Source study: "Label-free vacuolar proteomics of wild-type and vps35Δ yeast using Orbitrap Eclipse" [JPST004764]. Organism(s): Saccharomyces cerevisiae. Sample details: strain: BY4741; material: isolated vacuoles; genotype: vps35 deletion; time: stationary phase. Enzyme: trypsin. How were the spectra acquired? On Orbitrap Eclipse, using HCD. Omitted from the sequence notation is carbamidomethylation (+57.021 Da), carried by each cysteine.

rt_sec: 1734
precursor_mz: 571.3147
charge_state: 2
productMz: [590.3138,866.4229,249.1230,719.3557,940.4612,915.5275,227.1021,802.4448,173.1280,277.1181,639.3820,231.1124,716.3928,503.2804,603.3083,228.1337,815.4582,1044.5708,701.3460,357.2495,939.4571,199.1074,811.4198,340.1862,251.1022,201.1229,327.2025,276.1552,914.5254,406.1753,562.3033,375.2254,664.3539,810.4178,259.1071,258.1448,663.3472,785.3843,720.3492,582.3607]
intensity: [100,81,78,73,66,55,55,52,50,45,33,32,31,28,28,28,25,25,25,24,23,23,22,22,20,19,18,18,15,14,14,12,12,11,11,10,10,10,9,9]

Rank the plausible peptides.
PEIYGPQPLK
Probability correct: 99%

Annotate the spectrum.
{"y3": 357.2495, "y5": 582.3607, "y6": 639.3820, "y7": 802.4448, "y8": 915.5275, "y9": 1044.5708, "b2": 227.1021, "b3": 340.1862, "b7": 785.3843, "a2": 199.1074}

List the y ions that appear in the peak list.
y3, y5, y6, y7, y8 and y9.

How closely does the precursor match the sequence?
By calculation the m/z is 571.3162, which means an error of -2.7 ppm.

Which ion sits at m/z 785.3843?
m/z 785.3843 is due to b7, that is, the first 7 residues (PEIYGPQ), charge 1+.